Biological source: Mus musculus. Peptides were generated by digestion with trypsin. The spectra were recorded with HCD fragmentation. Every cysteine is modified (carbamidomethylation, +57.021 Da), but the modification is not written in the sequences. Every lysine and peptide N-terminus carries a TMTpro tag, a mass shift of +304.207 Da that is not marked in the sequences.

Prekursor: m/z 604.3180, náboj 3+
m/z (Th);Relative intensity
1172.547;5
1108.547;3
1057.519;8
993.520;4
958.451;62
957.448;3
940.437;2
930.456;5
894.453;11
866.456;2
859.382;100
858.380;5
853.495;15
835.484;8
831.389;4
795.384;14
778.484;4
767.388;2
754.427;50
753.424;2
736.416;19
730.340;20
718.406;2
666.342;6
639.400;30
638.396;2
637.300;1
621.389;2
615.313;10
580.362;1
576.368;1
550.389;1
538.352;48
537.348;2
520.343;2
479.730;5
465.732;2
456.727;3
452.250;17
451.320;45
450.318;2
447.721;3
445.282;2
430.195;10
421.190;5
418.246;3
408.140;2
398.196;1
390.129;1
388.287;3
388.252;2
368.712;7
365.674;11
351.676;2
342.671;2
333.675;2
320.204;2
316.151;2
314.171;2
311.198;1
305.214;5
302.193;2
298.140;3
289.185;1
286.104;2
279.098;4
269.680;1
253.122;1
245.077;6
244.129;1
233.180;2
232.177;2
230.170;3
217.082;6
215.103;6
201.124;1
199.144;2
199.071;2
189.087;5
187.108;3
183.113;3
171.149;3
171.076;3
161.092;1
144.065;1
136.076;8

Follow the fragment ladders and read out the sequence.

The uncharged mass of the precursor at m/z 604.3180 (3+) is 1809.932 Da.

Series: y; read from: C-terminus; start: water plus a proton (19.018):
y1 451.320: +432.302 = K(+304.21)
y2 538.352: +87.032 = S
y3 639.400: +101.048 = T
y4 754.427: +115.027 = D
y5 853.495: +99.068 = V
Remainder from the last y ion to MH+: 957.44 = a gap that this step does not resolve

Starting from a proton (1.007), the b series reads from the N-terminus:
b1 452.250: +451.243 = M(+15.99) with the terminal +304.21
b2 615.313: +163.063 = Y
b3 730.340: +115.027 = D
b4 859.382: +129.042 = E
b5 958.451: +99.069 = V
b6 1057.519: +99.068 = V
b7 1172.547: +115.028 = D
Final b -> MH+ less water: 620.38 = a gap that this step does not resolve

The matching peptide is M(+15.99)YDEVVDTSK; 1809.932 Da is its calculated mass.

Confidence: confident, 99%
Labelled peaks:
Imm-Y 136.08
internal TS-28 161.09
internal TS-18 171.08
internal VV-28 171.15
internal VD-28 187.11
internal TS 189.09
internal DT-18 199.07
internal VV 199.14
internal VD 215.10
internal DT 217.08
internal DE 245.08
y2(2+) 269.68
internal YD 279.10
internal VDT-18 298.14
tag ion 305.21
y3-18(2+) 311.20
internal VVD 314.17
internal VDT 316.15
y3(2+) 320.20
y4-18(2+) 368.71
internal YDE-18 390.13
internal YDE 408.14
y5-18(2+) 418.25
y1 451.32
b1 452.25
y2-18 520.34
y2 538.35
b2 615.31
y3-18 621.39
y3 639.40
b3-64 666.34
b3 730.34
y4-18 736.42
y4 754.43
b4-64 795.38
a4 831.39
y5-18 835.48
y5 853.50
b4 859.38
b5-64 894.45
a5 930.46
b5-18 940.44
b5 958.45
b6-64 993.52
b6 1057.52
b7-64 1108.55
b7 1172.55